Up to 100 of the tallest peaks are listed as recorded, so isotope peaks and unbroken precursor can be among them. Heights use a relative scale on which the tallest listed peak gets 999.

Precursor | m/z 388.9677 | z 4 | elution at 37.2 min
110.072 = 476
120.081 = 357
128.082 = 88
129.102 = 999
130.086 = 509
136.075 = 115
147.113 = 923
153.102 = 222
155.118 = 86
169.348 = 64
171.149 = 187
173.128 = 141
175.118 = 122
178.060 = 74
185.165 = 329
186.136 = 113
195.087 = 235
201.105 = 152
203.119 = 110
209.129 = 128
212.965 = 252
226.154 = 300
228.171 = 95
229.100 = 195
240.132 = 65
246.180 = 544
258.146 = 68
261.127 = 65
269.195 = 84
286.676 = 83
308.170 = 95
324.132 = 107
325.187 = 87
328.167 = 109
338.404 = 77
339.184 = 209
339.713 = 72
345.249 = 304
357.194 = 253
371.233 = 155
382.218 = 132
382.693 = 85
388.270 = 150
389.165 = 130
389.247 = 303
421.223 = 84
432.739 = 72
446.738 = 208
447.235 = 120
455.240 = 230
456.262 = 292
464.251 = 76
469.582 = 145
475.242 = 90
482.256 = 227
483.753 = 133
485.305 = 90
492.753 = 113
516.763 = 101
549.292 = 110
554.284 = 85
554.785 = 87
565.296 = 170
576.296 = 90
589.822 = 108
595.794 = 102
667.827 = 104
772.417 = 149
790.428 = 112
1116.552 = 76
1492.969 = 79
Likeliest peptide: KPMVLGHEASGTVVK
Chance of being right: 0.99
Theoretical neutral mass: 1551.8443 Da | Precursor mass error: -1.7 ppm | Explained intensity: 65% | Cleavages seen: 12 of 14 | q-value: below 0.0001 | From protein: Sorbitol dehydrogenase (SORD, Q58D31) | Species: Bos taurus | Precursor neutral mass: 1551.842 Da | Residues the ladder does not order: K1-P2, S10-G11
Fragment ions: 129.102 y1-H2O; 147.113 y1; 246.180 y2; 130.086 y1-NH3; 110.072 imm(H); 345.249 y3; 226.154 b2; 456.262 b4; 357.194 b3; 195.087 int. GH; 455.240 y9-H2O^2+; 482.256 b9^2+; 339.184 b3-H2O; 446.738 b8^2+; 229.100 int. PM; 201.105 int. PM-CO; 772.417 y8-H2O; 469.582 b14^3+; 173.128 y3^2+; 483.753 y10-H2O^2+; 382.218 b7^2+; 209.129 b2-NH3; 492.753 y10^2+; 790.428 y8; 328.167 int. PMV; 589.822 y12-H2O^2+; 324.132 int. GHE; 516.763 b10-H2O^2+; 308.170 int. LGH; 228.171 y2-H2O; 485.305 y5-H2O; 554.785 b11^2+ iso1; 554.284 b11^2+; 286.676 y6-H2O^2+; 464.251 y9^2+; 258.146 int. GTV; 240.132 int. GTV-H2O

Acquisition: Material from Bos taurus was analysed. Experimental condition: strain: German Holstein; material: kidney cortex and medulla; medium: total mixed ration, 15% crude protein. For digestion, trypsin was used. Measured on Q Exactive HF.